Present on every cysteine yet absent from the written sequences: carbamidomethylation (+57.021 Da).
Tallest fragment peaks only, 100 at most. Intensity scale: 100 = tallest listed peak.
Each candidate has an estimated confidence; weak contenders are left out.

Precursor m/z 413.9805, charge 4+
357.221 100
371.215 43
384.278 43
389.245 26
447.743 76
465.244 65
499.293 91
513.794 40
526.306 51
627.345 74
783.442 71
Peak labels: b6^2 = 371.215, b3 = 384.278, y3 = 389.245, y8-H2O^2 = 447.743, b12^3 = 465.244, b4 = 499.293, b9^2 = 513.794, y4 = 526.306, y5 = 627.345, y7 = 783.442
Best match: RVKDELEGVTHELK (confidence 0.99)
Modified residues: none
Precursor error: +2.2 ppm
Share of listed intensity explained: 85%
Bonds covered: 8 of 13
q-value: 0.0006

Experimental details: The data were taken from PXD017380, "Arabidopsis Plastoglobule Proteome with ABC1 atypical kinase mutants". Species of origin: Arabidopsis thaliana. Conditions of this sample: strain: Col-0; time: 2.5 weeks growth; medium: soil, 16 hour photoperiod. Proteolysis: trypsin. MS used: Q Exactive.